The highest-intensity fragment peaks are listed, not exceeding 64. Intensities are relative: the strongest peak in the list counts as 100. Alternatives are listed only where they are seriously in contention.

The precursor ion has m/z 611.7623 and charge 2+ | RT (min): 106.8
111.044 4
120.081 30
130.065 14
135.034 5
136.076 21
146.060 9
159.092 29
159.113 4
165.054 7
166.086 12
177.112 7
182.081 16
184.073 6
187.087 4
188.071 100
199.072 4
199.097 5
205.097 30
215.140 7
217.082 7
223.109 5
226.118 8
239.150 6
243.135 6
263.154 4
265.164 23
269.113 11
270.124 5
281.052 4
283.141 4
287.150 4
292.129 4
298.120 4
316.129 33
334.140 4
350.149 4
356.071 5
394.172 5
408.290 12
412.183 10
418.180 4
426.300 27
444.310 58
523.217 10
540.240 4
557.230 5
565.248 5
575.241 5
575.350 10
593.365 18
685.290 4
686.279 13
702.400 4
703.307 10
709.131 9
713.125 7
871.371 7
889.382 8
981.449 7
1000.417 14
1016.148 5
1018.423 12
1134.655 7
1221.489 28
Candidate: QEGPQYWEW
Confidence: 0.99
PTMs: none
Elemental formula: C58H71N13O17
Calculated monoisotopic mass: 1221.5091 Da
Precursor mass error: +0.8 ppm
Share of listed intensity explained: 29%
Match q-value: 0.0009
From protein: HLA class I histocompatibility antigen, alpha chain F (HLA-F, P30511)
Protein positions: 75-83
Protein's organism: Homo sapiens
Precursor neutral mass: 1221.510 Da
Marked peaks: 136.076 = imm Y | 159.092 = imm W | 187.087 = y_1-H2O | 205.097 = y_1 | 283.141 = internal-GPQ | 316.129 = y_2-H2O | 334.140 = y_2 | 394.172 = b_4-H2O | 412.183 = b_4 | 523.217 = b_5-NH3 | 540.240 = b_5 | 685.290 = b_6-H2O | 686.279 = b_6-NH3 | 703.307 = b_6 | 871.371 = b_7-H2O | 889.382 = b_7 | 1000.417 = b_8-H2O | 1018.423 = b_8

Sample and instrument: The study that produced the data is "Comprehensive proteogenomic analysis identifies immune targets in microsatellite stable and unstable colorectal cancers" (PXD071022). The sample was sourced from Homo sapiens. The sample: material: primary tumor tissue (large intestine); clinical group: colorectal adenocarcinoma; extract: HLA class I peptides (W6/32 immunoprecipitation). The workflow contained no protease digestion step. The measurements were made on Orbitrap Ascend.